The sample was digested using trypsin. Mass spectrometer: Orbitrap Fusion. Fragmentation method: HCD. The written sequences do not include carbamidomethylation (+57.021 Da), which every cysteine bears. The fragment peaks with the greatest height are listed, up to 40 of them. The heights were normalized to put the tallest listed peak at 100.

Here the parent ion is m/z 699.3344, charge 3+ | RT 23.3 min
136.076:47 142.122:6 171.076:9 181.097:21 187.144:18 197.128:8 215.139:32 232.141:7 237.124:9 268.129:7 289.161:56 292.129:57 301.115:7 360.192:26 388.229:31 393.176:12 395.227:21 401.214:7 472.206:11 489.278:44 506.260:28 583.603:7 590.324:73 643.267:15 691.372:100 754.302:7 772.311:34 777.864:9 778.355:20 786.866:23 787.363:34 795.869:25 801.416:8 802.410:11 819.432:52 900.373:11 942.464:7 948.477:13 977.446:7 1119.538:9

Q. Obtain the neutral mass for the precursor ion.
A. Subtract 1.00728 from the m/z and multiply the result by 3: 2094.981 Da.

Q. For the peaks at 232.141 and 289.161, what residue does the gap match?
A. The residue mass of glycine (G) is 57.021, which matches the gap of 57.020.

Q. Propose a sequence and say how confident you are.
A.
* ITYQPSTGEGNEQTTTVGGR [99%]

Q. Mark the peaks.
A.
- 691.37: y7
- 590.32: y6
- 292.13: YQ internal
- 289.16: y3
- 819.43: y8
- 136.08: Y immonium
- 489.28: y5
- 787.36: y16-NH3(2+)
- 215.14: b2
- 388.23: y4
- 506.26: b4
- 360.19: b3-H2O
- 795.87: y16(2+)
- 786.87: y16-H2O(2+)
- 187.14: a2
- 948.48: y9
- 393.18: TYQ internal
- 472.21: PSTGE internal
- 802.41: y8-NH3
- 1119.54: y11
- 197.13: b2-H2O
- 801.42: y8-H2O
- 401.21: y8-H2O(2+)
- 232.14: y2
- 301.12: EGN internal

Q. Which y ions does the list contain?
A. y2, y3, y4, y5, y6, y7, y8, y9, y11 and y16.

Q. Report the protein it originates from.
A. Collagen type XII alpha 1 chain (Col12a1, A0A0G2KAJ7), residues 1787 to 1806.

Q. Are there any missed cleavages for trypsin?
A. Missed sites: 0.

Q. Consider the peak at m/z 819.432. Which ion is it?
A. That peak, m/z 819.432, is y8: the last 8 residues (QTTTVGGR), charge 1+.